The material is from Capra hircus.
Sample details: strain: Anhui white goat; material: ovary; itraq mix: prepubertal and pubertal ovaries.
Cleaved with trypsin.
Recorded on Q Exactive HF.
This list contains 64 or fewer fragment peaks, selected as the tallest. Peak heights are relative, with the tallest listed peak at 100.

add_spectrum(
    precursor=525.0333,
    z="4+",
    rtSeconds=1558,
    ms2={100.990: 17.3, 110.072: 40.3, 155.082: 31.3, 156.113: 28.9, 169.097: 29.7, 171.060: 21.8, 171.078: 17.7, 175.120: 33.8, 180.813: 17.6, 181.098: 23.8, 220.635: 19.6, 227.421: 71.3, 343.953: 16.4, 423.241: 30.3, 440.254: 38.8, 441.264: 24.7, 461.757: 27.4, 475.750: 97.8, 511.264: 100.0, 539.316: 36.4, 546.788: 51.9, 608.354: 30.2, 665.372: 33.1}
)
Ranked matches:
  [iTRAQ8plex]-PHPGEGAAAAPTAGPAPPAR (90%)
Formula: C85[13C]7H145N28[15N]O27
Calculated monoisotopic mass: 2096.1070 Da
Share of listed intensity explained: 68%
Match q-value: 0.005
From protein: Coatomer subunit zeta (COPZ2, A0A452G7S8)
Location: 10-29
Order not fixed by the main ion series: P1-H2, P3-A7, A10-A13, P15-A16, P17-A19
Explained peaks: 511.264 [b(8)^2+] | 475.750 [b(7)^2+] | 546.788 [b(9)^2+] | 110.072 [imm H] | 440.254 [y(4)] | 539.316 [b(2)] | 175.120 [y(1)] | 665.372 [y(7)] | 155.082 [int(PG)] | 423.241 [y(4)-NH3] | 608.354 [y(6)] | 169.097 [int(AP)] | 220.635 [y(4)^2+]